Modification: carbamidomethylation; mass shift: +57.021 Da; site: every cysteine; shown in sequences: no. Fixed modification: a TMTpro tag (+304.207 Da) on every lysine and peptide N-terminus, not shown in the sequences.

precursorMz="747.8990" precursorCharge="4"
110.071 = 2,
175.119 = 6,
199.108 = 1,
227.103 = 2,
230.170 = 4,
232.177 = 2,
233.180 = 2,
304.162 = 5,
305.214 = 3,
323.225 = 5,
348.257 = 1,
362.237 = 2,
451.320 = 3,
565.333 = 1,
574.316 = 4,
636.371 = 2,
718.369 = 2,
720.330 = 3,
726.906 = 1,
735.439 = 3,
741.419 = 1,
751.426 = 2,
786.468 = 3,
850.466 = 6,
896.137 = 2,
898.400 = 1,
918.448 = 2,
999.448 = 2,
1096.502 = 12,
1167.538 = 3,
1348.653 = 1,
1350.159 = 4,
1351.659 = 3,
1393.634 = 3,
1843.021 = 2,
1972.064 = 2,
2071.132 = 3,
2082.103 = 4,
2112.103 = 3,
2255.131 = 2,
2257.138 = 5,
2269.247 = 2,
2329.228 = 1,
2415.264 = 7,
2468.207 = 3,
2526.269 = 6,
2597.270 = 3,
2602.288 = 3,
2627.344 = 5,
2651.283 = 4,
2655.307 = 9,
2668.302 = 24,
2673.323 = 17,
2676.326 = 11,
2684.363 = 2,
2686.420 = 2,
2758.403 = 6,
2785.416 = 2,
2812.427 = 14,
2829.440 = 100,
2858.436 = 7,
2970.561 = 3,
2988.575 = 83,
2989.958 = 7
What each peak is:
y1	175.119
y2	304.162
tag ion	305.214
b1	362.237
b3	574.316
b5	718.369
y5	720.330
b7	918.448
y9	1843.021
y10	1972.064
y11	2071.132
b13	2269.247
y15	2415.264
y17	2627.344
precursor	2988.575
Candidates, best first:
  GPDSGAEVEKEKETWEER (prob. 0.90)
Molecular formula: C111[13C]21H209N27[15N]6O44
Calculated monoisotopic mass: 2987.5658 Da
Precursor mass error: +0.4 ppm
Bonds covered: 9 of 17
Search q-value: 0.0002
Stretches of unproven order: P2-D3, S4-G5, A6-E7, K10-E13, T14-E16

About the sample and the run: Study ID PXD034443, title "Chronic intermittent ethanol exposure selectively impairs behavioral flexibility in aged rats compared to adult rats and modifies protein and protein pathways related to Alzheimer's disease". The sample was obtained from Rattus norvegicus. The sample: material: hippocampus; time: aged (70 weeks old at start); tmt mix: ethanol gavage and water gavage rats; fraction: 14. Digestion enzyme: trypsin. Note that the instrument was Q Exactive HF.